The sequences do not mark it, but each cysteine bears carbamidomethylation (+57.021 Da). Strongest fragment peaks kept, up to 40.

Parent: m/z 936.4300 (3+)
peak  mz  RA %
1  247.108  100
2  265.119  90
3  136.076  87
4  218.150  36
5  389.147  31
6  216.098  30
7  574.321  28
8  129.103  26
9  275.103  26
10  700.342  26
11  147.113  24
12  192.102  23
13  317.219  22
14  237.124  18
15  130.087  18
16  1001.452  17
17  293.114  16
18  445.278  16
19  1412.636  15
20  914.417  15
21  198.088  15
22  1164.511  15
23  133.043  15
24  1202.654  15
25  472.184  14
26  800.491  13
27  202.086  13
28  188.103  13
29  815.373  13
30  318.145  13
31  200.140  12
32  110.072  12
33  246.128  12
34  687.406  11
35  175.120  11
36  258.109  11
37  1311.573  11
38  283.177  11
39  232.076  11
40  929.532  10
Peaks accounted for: y1 (147.113) | y2 (218.150) | y3 (317.219) | y4 (445.278) | y5 (574.321) | y6 (687.406) | y7 (800.491) | y8 (929.532) | y10 (1202.654) | b2 (293.114) | y1-H2O (129.103) | y1-NH3 (130.087) | y2-H2O (200.140) | b2-H2O (275.103) | b3-H2O (389.147) | a2 (265.119) | int. NT-CO (188.103) | int. NT-H2O (198.088) | int. NT (216.098) | int. EQ (258.109) | immonium H (110.072) | immonium C(cam) (133.043) | immonium Y (136.076)
Proposed peptides:
1) EYNTNTCDQNLNHCLELIEQVAK isolated at M+1 (80%)
2) anything else (20%)

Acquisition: The biological source of the sample is Homo sapiens. Experimental condition: material: ejaculated spermatozoa. Cleavage enzyme: trypsin. The method of fragmentation was HCD.